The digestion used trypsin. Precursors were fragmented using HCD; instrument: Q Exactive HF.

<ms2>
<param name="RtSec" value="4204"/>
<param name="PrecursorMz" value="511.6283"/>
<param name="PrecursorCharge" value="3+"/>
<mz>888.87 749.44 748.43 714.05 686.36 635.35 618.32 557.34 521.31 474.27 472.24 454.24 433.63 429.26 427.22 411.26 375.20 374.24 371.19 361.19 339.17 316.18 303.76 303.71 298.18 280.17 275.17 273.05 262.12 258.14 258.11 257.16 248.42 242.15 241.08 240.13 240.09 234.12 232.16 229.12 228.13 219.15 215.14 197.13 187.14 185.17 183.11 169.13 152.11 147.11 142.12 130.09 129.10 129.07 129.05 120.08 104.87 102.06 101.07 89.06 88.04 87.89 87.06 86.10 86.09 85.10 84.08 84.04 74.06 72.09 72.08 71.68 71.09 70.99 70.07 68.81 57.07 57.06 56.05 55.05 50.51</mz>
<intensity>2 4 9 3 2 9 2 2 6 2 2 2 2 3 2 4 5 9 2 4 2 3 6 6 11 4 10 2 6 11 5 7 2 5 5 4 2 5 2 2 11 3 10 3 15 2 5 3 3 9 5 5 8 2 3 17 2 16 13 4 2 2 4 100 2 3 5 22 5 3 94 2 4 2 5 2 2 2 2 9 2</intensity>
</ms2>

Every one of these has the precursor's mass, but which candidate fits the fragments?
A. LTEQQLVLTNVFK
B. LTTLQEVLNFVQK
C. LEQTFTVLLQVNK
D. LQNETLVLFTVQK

B = LTTLQEVLNFVQK. Matched b and y ions per candidate: 5 for A, 11 for B, 4 for C and 5 for D.

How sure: high, 99%
Peak annotations:
  147.11 y1
  74.06 y1²⁺
  275.17 y2
  374.24 y3
  521.31 y4
  635.35 y5
  748.43 y6
  215.14 b2
  316.18 b3
  557.34 b5
  686.36 b6
  129.10 y1-H2O
  130.09 y1-NH3
  257.16 y2-H2O
  258.14 y2-NH3
  618.32 y5-NH3
  197.13 b2-H2O
  298.18 b3-H2O
  411.26 b4-H2O
  187.14 a2
  228.13 internal-LN
  229.12 internal-EV
  234.12 internal-NF-CO
  242.15 internal-LQ
  258.11 internal-QE
  262.12 internal-NF
  361.19 internal-NFV
  371.19 internal-LQE
  375.20 internal-LNF
  472.24 internal-TLQE
  474.27 internal-VLNF
  72.08 V immonium
  84.04 E-H2O immonium
  84.08 K-NH3 immonium
  86.10 L/I immonium
  87.06 N immonium
  101.07 Q immonium
  102.06 E immonium
  120.08 F immonium